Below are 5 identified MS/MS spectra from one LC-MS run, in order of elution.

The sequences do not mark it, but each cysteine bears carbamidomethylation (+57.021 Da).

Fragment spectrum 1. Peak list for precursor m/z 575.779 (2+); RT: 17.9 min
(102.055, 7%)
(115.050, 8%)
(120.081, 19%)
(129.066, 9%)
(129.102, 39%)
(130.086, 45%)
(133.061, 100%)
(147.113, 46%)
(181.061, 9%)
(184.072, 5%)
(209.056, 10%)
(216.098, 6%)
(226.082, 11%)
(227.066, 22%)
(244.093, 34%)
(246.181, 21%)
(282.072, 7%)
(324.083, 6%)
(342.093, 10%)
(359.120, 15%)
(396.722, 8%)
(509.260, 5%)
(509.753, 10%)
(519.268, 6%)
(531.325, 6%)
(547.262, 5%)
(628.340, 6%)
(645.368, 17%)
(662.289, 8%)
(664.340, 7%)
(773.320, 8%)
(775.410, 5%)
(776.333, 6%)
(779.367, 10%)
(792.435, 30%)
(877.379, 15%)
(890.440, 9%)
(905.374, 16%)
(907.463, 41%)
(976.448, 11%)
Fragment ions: 147.113 -> y1 +K; 246.181 -> y2 +V; 531.325 -> y4 +RE; 645.368 -> y5 +N; 792.435 -> y6 +F; 396.722 -> y6²⁺; 907.463 -> y7 +D; 244.093 -> b2 +DQ; 359.120 -> b3 +D; 776.333 -> b6 +FNR; 905.374 -> b7 +E; 129.102 -> y1-H2O; 130.086 -> y1-NH3; 628.340 -> y5-NH3; 775.410 -> y6-NH3; 890.440 -> y7-NH3; 509.260 -> y8-H2O²⁺; 509.753 -> y8-NH3²⁺; 226.082 -> b2-H2O; 227.066 -> b2-NH3; 342.093 -> b3-NH3; 216.098 -> a2; 877.379 -> a7; 547.262 -> internal FNRE; 102.055 -> Imm-E; 120.081 -> Imm-F
Likeliest peptide: DQDFNREVK (99%)
Matched intensity: 69% | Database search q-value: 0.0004 | Protein: Prothrombin (F2, F7BFJ1)

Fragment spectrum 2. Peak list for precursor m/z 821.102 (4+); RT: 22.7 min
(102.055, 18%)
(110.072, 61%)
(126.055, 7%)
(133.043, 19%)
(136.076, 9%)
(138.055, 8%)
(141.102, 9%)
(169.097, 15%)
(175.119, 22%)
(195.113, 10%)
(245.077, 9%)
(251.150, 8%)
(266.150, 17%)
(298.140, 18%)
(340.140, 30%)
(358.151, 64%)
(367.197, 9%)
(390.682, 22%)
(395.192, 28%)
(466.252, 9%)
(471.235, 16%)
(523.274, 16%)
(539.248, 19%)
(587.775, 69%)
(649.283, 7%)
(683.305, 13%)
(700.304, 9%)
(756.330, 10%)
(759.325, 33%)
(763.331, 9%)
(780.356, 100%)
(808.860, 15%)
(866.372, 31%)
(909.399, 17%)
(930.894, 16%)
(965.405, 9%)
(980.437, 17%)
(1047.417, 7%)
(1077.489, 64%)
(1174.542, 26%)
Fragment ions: 175.119 -> y1 +R; 466.252 -> y4 +PGH; 523.274 -> y5 +G; 683.305 -> y6 +C; 780.356 -> y7 +P; 390.682 -> y7²⁺; 909.399 -> y8 +E; 980.437 -> y9 +A; 1077.489 -> y10 +P; 539.248 -> y10²⁺; 1174.542 -> y11 +P; 587.775 -> y11²⁺; 358.151 -> b3 +GYH; 471.235 -> b4 +L; 700.304 -> b6 +ND; 759.325 -> b13²⁺; 808.860 -> b14²⁺ +V; 866.372 -> b15²⁺ +D; 930.894 -> b16²⁺ +E; 763.331 -> y7-NH3; 340.140 -> b3-H2O; 141.102 -> internal PA-CO; 169.097 -> internal PA; 195.113 -> internal PP; 245.077 -> internal DE; 251.150 -> internal HL; 266.150 -> internal PPA; 298.140 -> internal PAE; 395.192 -> internal PPAE; 102.055 -> Imm-E; 110.072 -> Imm-H; 133.043 -> Imm-C(cam); 136.076 -> Imm-Y
Likeliest peptide: GYHLNDEGTRCVDVDECSPPAEPCGPGHR (99%)
Matched intensity: 94% | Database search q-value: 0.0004 | Protein: Fibulin-1 (FBLN1, A0A3Q2GXX5)

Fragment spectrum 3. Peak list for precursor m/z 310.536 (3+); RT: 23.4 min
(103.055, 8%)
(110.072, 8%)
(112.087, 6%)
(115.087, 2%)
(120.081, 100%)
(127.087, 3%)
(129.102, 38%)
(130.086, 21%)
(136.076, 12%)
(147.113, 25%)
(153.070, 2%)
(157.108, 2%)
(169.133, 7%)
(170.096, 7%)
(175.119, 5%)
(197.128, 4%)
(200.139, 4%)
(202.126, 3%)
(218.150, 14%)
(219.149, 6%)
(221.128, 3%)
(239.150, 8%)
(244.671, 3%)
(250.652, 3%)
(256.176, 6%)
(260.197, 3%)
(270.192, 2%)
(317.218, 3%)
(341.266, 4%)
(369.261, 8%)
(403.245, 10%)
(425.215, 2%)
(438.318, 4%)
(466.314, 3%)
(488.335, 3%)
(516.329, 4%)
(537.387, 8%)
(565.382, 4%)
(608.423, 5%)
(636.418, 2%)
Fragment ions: 147.113 -> y1 +K; 218.150 -> y2 +A; 317.218 -> y3 +V; 403.245 -> b3 +FVR; 202.126 -> b3²⁺; 516.329 -> b4 +L; 129.102 -> y1-H2O; 130.086 -> y1-NH3; 200.139 -> y2-H2O; 219.149 -> a2; 488.335 -> a4; 169.133 -> internal PV-CO; 197.128 -> internal PV; 256.176 -> internal VR; 270.192 -> internal RL; 369.261 -> internal VRL; 466.314 -> internal VRLP; 112.087 -> Imm-R-NH3; 120.081 -> Imm-F
Likeliest peptide: FVRLPVAK (99%)
Matched intensity: 73% | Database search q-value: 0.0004 | Protein: Complement C1r subcomponent (C1R, F6Z5L1)

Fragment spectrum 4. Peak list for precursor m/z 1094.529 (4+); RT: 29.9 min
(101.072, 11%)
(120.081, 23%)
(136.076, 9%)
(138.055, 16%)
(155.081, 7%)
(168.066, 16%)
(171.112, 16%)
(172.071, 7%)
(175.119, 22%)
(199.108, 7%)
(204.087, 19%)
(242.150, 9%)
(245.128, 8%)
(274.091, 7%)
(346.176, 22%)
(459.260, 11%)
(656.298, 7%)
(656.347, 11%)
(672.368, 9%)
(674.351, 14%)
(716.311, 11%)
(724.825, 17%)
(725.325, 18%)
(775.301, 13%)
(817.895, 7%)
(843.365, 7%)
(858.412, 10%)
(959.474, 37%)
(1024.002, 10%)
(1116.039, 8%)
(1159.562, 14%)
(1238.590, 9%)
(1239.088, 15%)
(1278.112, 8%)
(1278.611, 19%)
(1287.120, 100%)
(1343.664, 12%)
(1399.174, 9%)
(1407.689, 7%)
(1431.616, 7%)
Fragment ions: 175.119 -> y1 +R; 672.368 -> y5; 817.895 -> y13²⁺; 959.474 -> y16²⁺ +PSV; 1116.039 -> y19²⁺ +GQQ; 1159.562 -> y20²⁺ +S; 1238.590 -> y22²⁺ +GT; 1287.120 -> y23²⁺ +P; 858.412 -> y23³⁺; 1343.664 -> y24²⁺ +L; 1407.689 -> y25²⁺ +Q; 199.108 -> b2 +TP; 346.176 -> b3 +F; 459.260 -> b4 +I; 674.351 -> b6 +TN; 1278.112 -> y23-H2O²⁺; 1278.611 -> y23-NH3²⁺; 1399.174 -> y25-NH3²⁺; 656.347 -> b6-H2O; 1431.616 -> b14-NH3; 171.112 -> a2; 155.081 -> internal PG; 172.071 -> internal NG; 242.150 -> internal IQ; 245.128 -> internal PF; 101.072 -> Imm-Q; 120.081 -> Imm-F; 136.076 -> Imm-Y; 1239.088 -> y22²⁺+i
Likeliest peptide: TPFITNPGYDNGNGIQLPGTSGQQPSVGQQMIFEEHGFRR (90%)
Matched intensity: 76% | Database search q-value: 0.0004 | Protein: Fibronectin (FN1, Q28377)

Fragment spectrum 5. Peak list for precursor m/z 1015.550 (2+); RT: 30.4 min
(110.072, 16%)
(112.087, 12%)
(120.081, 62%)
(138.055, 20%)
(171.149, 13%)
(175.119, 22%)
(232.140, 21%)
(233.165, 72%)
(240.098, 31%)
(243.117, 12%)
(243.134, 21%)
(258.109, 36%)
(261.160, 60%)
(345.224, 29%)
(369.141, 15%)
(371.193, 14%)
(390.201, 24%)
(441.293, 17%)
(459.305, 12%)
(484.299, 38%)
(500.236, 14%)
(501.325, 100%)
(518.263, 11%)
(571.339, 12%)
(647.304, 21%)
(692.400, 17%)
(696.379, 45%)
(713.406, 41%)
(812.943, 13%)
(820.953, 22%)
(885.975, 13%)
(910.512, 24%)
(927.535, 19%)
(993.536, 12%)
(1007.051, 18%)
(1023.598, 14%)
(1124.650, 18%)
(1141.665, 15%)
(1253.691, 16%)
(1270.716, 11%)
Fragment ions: 175.119 -> y1 +R; 232.140 -> y2 +G; 501.325 -> y4 +LR; 713.406 -> y6 +PD; 927.535 -> y8 +TI; 1141.665 -> y10 +TI; 571.339 -> y10²⁺; 1270.716 -> y11 +E; 692.400 -> y12²⁺ +L; 820.953 -> y14²⁺ +QE; 261.160 -> b2 +FL; 390.201 -> b3 +E; 518.263 -> b4 +Q; 647.304 -> b5 +E; 484.299 -> y4-NH3; 696.379 -> y6-NH3; 910.512 -> y8-NH3; 1023.598 -> y9-NH3; 1124.650 -> y10-NH3; 1253.691 -> y11-NH3; 233.165 -> a2; 240.098 -> internal EQ-H2O; 243.134 -> internal LE; 258.109 -> internal EQ; 371.193 -> internal LEQ; 500.236 -> internal LEQE; 112.087 -> Imm-R-NH3; 120.081 -> Imm-F
Likeliest peptide: FLEQELETITIPDLRGR (99%)
Matched intensity: 81% | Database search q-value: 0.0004 | Protein: Phospholipid transfer protein (PLTP, F7CR03)

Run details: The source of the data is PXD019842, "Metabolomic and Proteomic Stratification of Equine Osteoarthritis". Sample organism: Equus caballus. The enzyme used for digestion was trypsin. Run on Q Exactive.